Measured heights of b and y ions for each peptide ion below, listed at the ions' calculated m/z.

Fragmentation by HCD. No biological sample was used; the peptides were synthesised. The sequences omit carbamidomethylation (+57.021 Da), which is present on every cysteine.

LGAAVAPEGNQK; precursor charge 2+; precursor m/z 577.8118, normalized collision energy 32
147.113; 2 [y_1+]
171.113; 53 [b_2+]
242.150; 90 [b_3+]
275.171; 4 [y_2+]
313.187; 54 [b_4+]
336.669; 16 [y_6++]
372.188; 9 [y_7++]
389.214; 5 [y_3+]
412.255; 14 [b_5+]
421.722; 1 [y_8++]
446.236; 21 [y_4+]
457.241; 1 [y_9++]
483.293; 4 [b_6+]
492.759; 1 [y_10++]
521.270; 1 [y_11++]
575.278; 5 [y_5+]
580.345; 1 [b_7+]
672.331; 100 [y_6+]
743.368; 77 [y_7+]
842.437; 27 [y_8+]
913.474; 12 [y_9+]
984.511; 3 [y_10+]
1041.532; 8 [y_11+]

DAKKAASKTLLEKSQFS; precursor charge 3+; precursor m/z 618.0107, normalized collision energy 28
106.050; 24 [y_1+]
187.071; 9 [b_2+]
253.118; 47 [y_2+]
315.166; 10 [b_3+]
381.177; 4 [y_3+]
400.735; 91 [b_8++]
419.719; 3 [y_7++]
443.261; 13 [b_4+]
451.259; 71 [b_9++]
468.209; 5 [y_4+]
476.261; 2 [y_8++]
507.801; 100 [b_10++]
514.298; 12 [b_5+]
526.785; 5 [y_9++]
564.343; 82 [b_11++]
585.336; 15 [b_6+]
590.832; 5 [y_10++]
596.304; 25 [y_5+]
628.864; 41 [b_12++]
634.348; 6 [y_11++]
669.867; 10 [y_12++]
672.367; 13 [b_7+]
692.912; 14 [b_13++]
705.385; 49 [y_13++]
725.346; 65 [y_6+]
736.428; 11 [b_14++]
769.433; 64 [y_14++]
800.457; 85 [b_15++]
800.462; 85 [b_8+]
833.480; 9 [y_15++]
838.430; 72 [y_7+]
873.991; 16 [b_16++]
901.510; 4 [b_9+]
951.515; 27 [y_8+]
1052.562; 15 [y_9+]

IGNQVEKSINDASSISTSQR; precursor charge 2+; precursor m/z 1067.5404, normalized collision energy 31
413.214; 49 [b_4+]
512.283; 32 [b_5+]
578.289; 55 [y_5+]
641.325; 17 [b_6+]
811.903; 14 [y_15++]
856.452; 17 [b_8+]
865.437; 14 [y_8+]
936.474; 93 [y_9+]
982.488; 15 [y_18++]
1010.998; 14 [y_19++]
1051.501; 12 [y_10+]
1165.544; 73 [y_11+]
1278.628; 58 [y_12+]
1365.661; 100 [y_13+]
1493.755; 42 [y_14+]
1622.798; 14 [y_15+]

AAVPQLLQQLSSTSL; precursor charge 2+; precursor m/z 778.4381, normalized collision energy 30
132.102; 22 [y_1+]
143.081; 35 [b_2+]
219.134; 100 [y_2+]
242.150; 65 [b_3+]
320.182; 23 [y_3+]
339.203; 67 [b_4+]
407.214; 12 [y_4+]
467.261; 16 [b_5+]
494.246; 14 [y_5+]
580.345; 70 [b_6+]
607.330; 12 [y_6+]
693.429; 31 [b_7+]
735.388; 12 [y_7+]
821.488; 58 [b_8+]
863.447; 12 [y_8+]
949.547; 26 [b_9+]
976.531; 3 [y_9+]
1062.631; 16 [b_10+]
1089.615; 1 [y_10+]
1149.663; 6 [b_11+]
1314.726; 18 [y_12+]

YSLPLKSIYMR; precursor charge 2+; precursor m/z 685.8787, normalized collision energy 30
175.119; 14 [y_1+]
251.103; 19 [b_2+]
399.221; 5 [y_6++]
504.289; 98 [y_8++]
560.831; 32 [y_9++]
604.347; 12 [y_10++]
669.339; 33 [y_5+]
797.434; 24 [y_6+]
910.518; 15 [y_7+]
1007.571; 100 [y_8+]
1120.655; 9 [y_9+]

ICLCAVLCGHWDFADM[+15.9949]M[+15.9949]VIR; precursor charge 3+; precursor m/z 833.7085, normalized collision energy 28
175.119; 11 [y_1+]
274.122; 100 [b_2+]
288.203; 1 [y_2+]
387.206; 19 [b_3+]
387.271; 2 [y_3+]
547.237; 6 [b_4+]
618.274; 5 [b_5+]
681.342; 11 [y_5+]
717.342; 7 [b_6+]
726.824; 5 [y_11++]
755.334; 8 [y_12++]
796.369; 20 [y_6+]
830.426; 2 [b_7+]
835.350; 19 [y_13++]
867.406; 9 [y_7+]
891.892; 33 [y_14++]
941.426; 21 [y_15++]
976.944; 41 [y_16++]
1014.475; 6 [y_8+]
1056.960; 67 [y_17++]
1113.502; 77 [y_18++]
1129.502; 13 [y_9+]
1193.517; 16 [y_19++]
1315.581; 9 [y_10+]
1509.661; 2 [y_12+]

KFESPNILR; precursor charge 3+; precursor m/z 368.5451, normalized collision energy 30
175.119; 67 [y_1+]
201.147; 2 [y_3++]
276.171; 10 [b_2+]
288.203; 100 [y_2+]
306.695; 8 [y_5++]
401.287; 54 [y_3+]
405.213; 18 [b_3+]
492.245; 55 [b_4+]
515.330; 35 [y_4+]
589.298; 5 [b_5+]
612.383; 5 [y_5+]
699.415; 1 [y_6+]
703.341; 15 [b_6+]

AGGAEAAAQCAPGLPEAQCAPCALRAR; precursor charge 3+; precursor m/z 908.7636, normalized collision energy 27
129.066; 3 [b_2+]
175.119; 3 [y_1+]
186.087; 11 [b_3+]
257.124; 11 [b_4+]
386.167; 16 [b_5+]
422.235; 8 [y_7++]
457.204; 21 [b_6+]
457.753; 3 [y_8++]
528.241; 27 [b_7+]
599.278; 14 [b_8+]
601.798; 3 [y_10++]
637.316; 5 [y_11++]
701.838; 2 [y_12++]
727.337; 8 [b_9+]
750.364; 33 [y_13++]
806.906; 3 [y_14++]
835.417; 7 [y_15++]
883.943; 100 [y_16++]
887.368; 8 [b_10+]
919.462; 51 [y_17++]
958.405; 6 [b_11+]
999.477; 71 [y_18++]
1063.506; 66 [y_19++]
1099.025; 93 [y_20++]
1134.543; 60 [y_21++]
1170.062; 36 [y_22++]
1225.563; 4 [b_14+]
1234.583; 11 [y_23++]